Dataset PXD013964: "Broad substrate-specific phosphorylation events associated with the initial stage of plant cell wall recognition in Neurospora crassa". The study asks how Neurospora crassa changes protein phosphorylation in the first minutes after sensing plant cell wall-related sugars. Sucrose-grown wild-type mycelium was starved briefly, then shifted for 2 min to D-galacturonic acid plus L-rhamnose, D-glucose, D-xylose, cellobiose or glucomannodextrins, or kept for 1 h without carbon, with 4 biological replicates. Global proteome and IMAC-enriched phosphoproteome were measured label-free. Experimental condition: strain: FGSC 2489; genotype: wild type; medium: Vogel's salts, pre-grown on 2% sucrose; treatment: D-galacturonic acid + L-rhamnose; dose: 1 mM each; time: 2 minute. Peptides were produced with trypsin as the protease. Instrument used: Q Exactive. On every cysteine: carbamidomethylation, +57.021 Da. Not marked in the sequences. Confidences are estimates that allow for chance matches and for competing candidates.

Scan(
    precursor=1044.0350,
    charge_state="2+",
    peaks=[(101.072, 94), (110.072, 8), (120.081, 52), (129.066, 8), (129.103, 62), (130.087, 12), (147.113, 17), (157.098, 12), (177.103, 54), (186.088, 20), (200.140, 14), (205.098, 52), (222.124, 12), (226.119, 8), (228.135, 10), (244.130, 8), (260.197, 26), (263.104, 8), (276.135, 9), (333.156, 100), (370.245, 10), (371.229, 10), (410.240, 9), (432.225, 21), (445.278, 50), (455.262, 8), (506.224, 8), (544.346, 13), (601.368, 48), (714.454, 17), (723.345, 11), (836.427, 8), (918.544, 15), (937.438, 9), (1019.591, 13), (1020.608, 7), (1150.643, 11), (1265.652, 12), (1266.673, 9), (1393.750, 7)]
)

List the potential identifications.
GFQVFDKDMTGFIGVGQLK (prob. 99%)

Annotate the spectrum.
333.16,b3
101.07,immonium Q
129.10,y1-H2O
177.10,a2
205.10,b2
120.08,immonium F
445.28,y4
601.37,y6
260.20,y2
432.23,b4
186.09,int GQ
714.45,y7
147.11,y1
918.54,y9
200.14,int QV-CO
1019.59,y10
544.35,y5
130.09,y1-NH3
1265.65,y12
157.10,int GV
1150.64,y11
228.14,int QV
371.23,y3-NH3
370.25,y3-H2O
276.14,int FQ
937.44,b8
244.13,int DK
506.22,int FDKD
263.10,int FD
1393.75,y13

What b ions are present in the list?
b2, b3, b4 and b8.

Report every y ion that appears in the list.
y1, y2, y4, y5, y6, y7, y9, y10, y11, y12 and y13.

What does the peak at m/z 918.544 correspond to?
Assignment for m/z 918.544: y9, i.e. the last 9 residues (GFIGVGQLK), charge 1+.

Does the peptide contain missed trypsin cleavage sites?
The number of missed sites is 1: after K7.